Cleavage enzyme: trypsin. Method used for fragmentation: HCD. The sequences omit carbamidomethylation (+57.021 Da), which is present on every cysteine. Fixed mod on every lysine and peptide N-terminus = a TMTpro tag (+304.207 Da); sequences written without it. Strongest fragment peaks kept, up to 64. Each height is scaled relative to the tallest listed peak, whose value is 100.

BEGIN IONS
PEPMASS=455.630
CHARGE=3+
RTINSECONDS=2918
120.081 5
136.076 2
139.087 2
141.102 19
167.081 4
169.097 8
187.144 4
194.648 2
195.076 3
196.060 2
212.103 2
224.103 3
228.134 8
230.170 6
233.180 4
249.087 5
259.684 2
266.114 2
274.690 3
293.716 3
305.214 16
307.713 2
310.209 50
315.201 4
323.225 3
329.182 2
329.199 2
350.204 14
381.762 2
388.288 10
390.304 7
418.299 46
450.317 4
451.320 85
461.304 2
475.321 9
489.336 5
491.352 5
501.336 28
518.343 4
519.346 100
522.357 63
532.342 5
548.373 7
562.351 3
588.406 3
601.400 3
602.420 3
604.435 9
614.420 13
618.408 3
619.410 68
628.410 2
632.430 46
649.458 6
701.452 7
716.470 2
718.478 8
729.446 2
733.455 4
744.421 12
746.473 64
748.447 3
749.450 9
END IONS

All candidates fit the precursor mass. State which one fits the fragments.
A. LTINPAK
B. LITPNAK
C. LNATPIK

Selected: A, LTINPAK. Series b and y, matched ions: 9 for A, 5 for B and 4 for C.

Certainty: 99%
Labelled peaks:
141.102 → int. PA-CO
169.097 → int. PA
212.103 → int. NP
228.134 → int. IN
305.214 → whole tag
310.209 → y3(2+)
329.182 → int. TIN
390.304 → a1
418.299 → b1
451.320 → y1
491.352 → a2
501.336 → b2-H2O
519.346 → b2
522.357 → y2
601.400 → y3-H2O
604.435 → a3
614.420 → b3-H2O
619.410 → y3
632.430 → b3
718.478 → a4
729.446 → b4-NH3
733.455 → y4
746.473 → b4